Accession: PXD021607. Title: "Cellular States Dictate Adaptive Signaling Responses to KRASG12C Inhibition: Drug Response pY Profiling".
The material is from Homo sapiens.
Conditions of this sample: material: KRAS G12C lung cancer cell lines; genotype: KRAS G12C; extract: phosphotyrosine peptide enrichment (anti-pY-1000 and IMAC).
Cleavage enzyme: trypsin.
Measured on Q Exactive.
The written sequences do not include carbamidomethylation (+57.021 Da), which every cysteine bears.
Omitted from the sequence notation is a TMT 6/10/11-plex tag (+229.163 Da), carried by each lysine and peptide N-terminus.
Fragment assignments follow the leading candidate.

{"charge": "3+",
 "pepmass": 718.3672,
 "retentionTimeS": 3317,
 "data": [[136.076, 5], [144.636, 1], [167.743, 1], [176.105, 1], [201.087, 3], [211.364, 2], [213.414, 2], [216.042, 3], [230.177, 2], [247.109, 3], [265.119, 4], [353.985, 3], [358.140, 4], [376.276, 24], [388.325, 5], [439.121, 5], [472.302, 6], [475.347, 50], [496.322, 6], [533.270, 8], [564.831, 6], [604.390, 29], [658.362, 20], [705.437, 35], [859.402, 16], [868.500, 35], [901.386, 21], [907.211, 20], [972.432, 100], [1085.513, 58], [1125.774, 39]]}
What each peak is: 376.276 y1 +K, 475.347 y2 +V, 604.390 y3 +E, 705.437 y4 +T, 868.500 y5 +Y, 472.302 b2 +EL, 658.362 b4 +GE, 901.386 b5 +Y(+79.97), 972.432 b6 +A, 1085.513 b7 +L, 201.087 internal-AE, 247.109 internal-YT-18, 265.119 internal-YT, 136.076 Y immonium, 216.042 Y(ph) immonium
Top candidate: ELGEY(+79.97)ALAEYTEVK
P(correct): 0.99
Modified residues: phosphorylation on Y5
Molecular formula: C89[13C]8H152N17[15N]2O33P
Monoisotopic mass: 2152.0747 Da
Matched intensity: 77%
Bonds covered: 10 of 13
Protein match: Retinaldehyde dehydrogenase 3 (ALDH1A3, P47895)
Position in protein: 488-501
Organism: Homo sapiens
Observed mass: 2152.080 Da
Residues whose order the peaks leave open: E1-L2, G3-E4, A8-E9